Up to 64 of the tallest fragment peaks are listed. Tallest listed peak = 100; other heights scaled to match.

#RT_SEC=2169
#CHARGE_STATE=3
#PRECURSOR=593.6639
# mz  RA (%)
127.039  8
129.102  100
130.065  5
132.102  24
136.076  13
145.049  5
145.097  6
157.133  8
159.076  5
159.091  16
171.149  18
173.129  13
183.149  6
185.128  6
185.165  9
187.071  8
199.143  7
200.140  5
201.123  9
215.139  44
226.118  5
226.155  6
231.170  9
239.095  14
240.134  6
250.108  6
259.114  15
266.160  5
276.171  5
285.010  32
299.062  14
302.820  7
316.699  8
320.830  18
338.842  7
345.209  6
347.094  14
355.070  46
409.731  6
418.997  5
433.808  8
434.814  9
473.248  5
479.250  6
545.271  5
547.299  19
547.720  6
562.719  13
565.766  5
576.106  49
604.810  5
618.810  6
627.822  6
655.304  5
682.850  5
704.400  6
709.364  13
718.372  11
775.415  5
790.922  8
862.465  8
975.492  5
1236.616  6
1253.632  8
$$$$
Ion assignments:
| m/z | ion |
|---|---|
| 132.10 | y1 +L |
| 231.17 | y2 +V |
| 547.30 | b4 |
| 975.49 | b8 |
| 545.27 | b9^2 +N |
| 1236.62 | b10 +F |
| 618.81 | b10^2 |
| 682.85 | b11^2 +K |
| 718.37 | b12^2 +A |
| 479.25 | b8-H2O^2 |
| 709.36 | b12-H2O^2 |
ID: RFKDLGEENFKALVL (high, 90%)
Formula: C82H131N21O23
Theoretical neutral mass: 1777.9727 Da
Error: -1.6 ppm
Bonds covered: 8 of 14
Source protein: Albumin (ALB, P02768)
Neutral mass: 1777.970 Da
Order not fixed by the main ion series: R1-D4, L5-E8

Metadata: The sample originates from Homo sapiens. Experimental condition: material: urine; method: CE-MS/MS, Orbitrap Velos, positive mode, HCD. Which protease was used? None; the peptides were measured undigested.